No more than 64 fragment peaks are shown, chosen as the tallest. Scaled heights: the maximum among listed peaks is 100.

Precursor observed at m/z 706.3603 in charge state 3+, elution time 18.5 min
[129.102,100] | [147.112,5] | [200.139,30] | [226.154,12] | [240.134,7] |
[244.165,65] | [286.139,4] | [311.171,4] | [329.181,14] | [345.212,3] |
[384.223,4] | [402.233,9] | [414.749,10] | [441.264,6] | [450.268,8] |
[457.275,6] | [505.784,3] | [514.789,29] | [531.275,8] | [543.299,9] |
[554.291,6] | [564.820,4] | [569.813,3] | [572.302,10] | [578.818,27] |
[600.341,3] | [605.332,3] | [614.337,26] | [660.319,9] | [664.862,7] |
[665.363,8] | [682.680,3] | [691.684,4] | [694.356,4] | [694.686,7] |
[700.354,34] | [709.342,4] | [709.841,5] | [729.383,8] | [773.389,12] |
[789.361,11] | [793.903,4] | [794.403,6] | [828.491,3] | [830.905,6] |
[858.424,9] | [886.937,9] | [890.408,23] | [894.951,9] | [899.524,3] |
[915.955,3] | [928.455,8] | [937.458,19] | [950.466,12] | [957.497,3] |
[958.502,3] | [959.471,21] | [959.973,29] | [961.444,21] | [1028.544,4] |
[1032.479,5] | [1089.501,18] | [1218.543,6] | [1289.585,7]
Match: AKEKDKKAEGAATEEEGTPK
ID confidence: 99%
Explained intensity: 94%; Protein's organism: Homo sapiens
Fragment ions: {"129.102": "y1-H2O", "147.112": "y1", "200.139": "b2", "226.154": "y2-H2O", "244.165": "y2", "311.171": "b3-H2O", "329.181": "b3", "345.212": "y3", "384.223": "y4-H2O", "402.233": "y4", "414.749": "b7²⁺", "441.264": "b8-H2O²⁺", "450.268": "b8²⁺", "457.275": "b4", "505.784": "b9-H2O²⁺", "514.789": "b9²⁺", "531.275": "y5", "543.299": "b10²⁺", "554.291": "b5-H2O", "569.813": "b11-H2O²⁺", "572.302": "b5", "578.818": "b11²⁺", "605.332": "b12-H2O²⁺", "614.337": "b12²⁺", "660.319": "y6", "664.862": "b13²⁺", "665.363": "b13²⁺ isotope", "682.680": "y19³⁺", "700.354": "parent-H2O³⁺", "709.342": "y14²⁺", "709.841": "y14²⁺ isotope", "729.383": "b14²⁺", "773.389": "y15²⁺", "789.361": "y7", "793.903": "b15²⁺", "794.403": "b15²⁺ isotope", "828.491": "b7", "830.905": "y16²⁺", "858.424": "b16²⁺", "886.937": "b17²⁺", "890.408": "y8", "894.951": "y17²⁺", "899.524": "b8", "928.455": "b18-H2O²⁺", "937.458": "b18²⁺", "950.466": "y18-H2O²⁺", "959.471": "y18²⁺", "959.973": "y18²⁺ isotope", "961.444": "y9", "1032.479": "y10", "1089.501": "y11", "1218.543": "y12", "1289.585": "y13"}

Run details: Derived from Homo sapiens. Sample details: method: strong cation exchange fractionation; extract: strong cation exchange peptide fraction; fraction: SCX fraction 5. Proteolysis: trypsin. Which fragmentation method? HCD.